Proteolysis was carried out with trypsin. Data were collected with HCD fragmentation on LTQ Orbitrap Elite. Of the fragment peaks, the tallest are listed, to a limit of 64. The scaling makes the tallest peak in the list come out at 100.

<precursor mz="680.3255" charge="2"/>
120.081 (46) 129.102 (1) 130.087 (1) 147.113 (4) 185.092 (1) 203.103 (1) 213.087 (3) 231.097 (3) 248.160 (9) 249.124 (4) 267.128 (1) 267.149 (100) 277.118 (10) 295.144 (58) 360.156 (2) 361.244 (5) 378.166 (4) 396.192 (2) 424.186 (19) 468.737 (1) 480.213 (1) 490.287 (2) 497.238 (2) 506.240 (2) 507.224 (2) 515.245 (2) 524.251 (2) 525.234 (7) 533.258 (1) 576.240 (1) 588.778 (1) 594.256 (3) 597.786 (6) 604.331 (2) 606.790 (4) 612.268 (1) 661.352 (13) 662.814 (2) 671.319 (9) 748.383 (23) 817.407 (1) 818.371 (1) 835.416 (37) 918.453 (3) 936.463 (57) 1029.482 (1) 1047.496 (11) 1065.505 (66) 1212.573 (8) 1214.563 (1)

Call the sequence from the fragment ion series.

The precursor's neutral mass is 1358.636 Da, given m/z 680.3255 and charge 2+.

y series, reading in from the C-terminus, initial value water plus a proton (19.018):
y1 147.113: +128.095 = K
y2 248.160: +101.047 = T
y3 361.244: +113.084 = L/I
y4 490.287: +129.043 = E
y5 604.331: +114.044 = N
y6 661.352: +57.021 = G
y7 748.383: +87.031 = S
y8 835.416: +87.033 = S
y9 936.463: +101.047 = T
y10 1065.505: +129.042 = E
y11 1212.573: +147.068 = F
From the last y ion to the intact peptide (MH+): 147.07 = F

b ions, from the N-terminus, starting at a proton (1.007):
b2 295.144: +294.137 = perhaps F + F
b3 424.186: +129.042 = E
b4 525.234: +101.048 = T
b5 612.268: +87.034 = S

The matched sequence, FFETSSGNELTK, has a theoretical mass of 1358.635 Da. The mass differences alone cannot distinguish L from I.

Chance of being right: 0.99
Explained peaks:
- 267.15: a2
- 1065.51: y10
- 295.14: b2
- 936.46: y9
- 120.08: immonium F
- 835.42: y8
- 748.38: y7
- 424.19: b3
- 661.35: y6
- 1047.50: y10-H2O
- 277.12: FE internal
- 671.32: prec-H2O 2+
- 248.16: y2
- 1212.57: y11
- 525.23: b4
- 597.79: y11-H2O 2+
- 361.24: y3
- 147.11: y1
- 606.79: y11 2+
- 378.17: FET internal
- 249.12: FE-CO internal
- 918.45: y9-H2O
- 231.10: ET internal
- 213.09: ET-H2O internal
- 594.26: b5-H2O
- 507.22: b4-H2O
- 604.33: y5
- 360.16: FET-H2O internal
- 497.24: a4
- 396.19: a3
- 490.29: y4
- 524.25: y10-H2O 2+
- 612.27: b5
- 817.41: y8-H2O
- 533.26: y10 2+
- 203.10: ET-CO internal
- 129.10: y1-H2O
- 468.74: y9 2+
- 130.09: y1-NH3